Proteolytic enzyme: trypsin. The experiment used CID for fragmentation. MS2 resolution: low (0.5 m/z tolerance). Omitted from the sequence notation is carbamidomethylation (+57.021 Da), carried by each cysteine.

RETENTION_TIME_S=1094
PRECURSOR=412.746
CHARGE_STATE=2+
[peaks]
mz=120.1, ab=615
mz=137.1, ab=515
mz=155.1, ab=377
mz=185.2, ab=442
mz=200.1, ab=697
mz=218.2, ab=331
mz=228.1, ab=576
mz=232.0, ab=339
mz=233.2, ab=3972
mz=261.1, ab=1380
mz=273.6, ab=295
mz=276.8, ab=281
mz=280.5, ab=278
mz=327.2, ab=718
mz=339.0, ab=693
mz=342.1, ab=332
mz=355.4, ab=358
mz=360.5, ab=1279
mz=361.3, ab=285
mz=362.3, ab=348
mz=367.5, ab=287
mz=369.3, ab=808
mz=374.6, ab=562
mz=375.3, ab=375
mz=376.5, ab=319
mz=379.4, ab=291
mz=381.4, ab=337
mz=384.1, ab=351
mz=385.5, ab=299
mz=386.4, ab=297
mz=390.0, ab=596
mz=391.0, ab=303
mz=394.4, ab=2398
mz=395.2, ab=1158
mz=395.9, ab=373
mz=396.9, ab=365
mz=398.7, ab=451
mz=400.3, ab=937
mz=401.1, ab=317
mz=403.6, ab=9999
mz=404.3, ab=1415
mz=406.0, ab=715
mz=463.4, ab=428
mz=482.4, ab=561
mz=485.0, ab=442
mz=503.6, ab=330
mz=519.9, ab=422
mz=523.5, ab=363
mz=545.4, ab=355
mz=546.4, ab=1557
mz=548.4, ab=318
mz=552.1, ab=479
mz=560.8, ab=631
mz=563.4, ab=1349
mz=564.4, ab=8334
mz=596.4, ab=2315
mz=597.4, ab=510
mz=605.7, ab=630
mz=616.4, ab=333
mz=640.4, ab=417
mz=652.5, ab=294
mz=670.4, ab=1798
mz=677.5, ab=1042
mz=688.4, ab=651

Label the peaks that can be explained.
155.1 y1 +K(+8.01), 327.2 y3 +GD, 463.4 y4 +K(+8.01), 564.4 y5 +T, 677.5 y6 +L, 261.1 b2 +FL, 362.3 b3 +T, 670.4 b6 +K(+8.01)GD, 137.1 y1-H2O, 546.4 y5-H2O, 652.5 b6-H2O, 233.2 a2, 403.6 precursor-H2O++

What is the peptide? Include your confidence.
FLTK(+8.01)GDK(+8.01)
Reliability: confident

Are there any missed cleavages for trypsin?
No missed sites.

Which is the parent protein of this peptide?
Translation initiation factor IF-3 (infC, A6QHL4), residues 113 to 119.

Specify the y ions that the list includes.
y1, y3, y4, y5 and y6.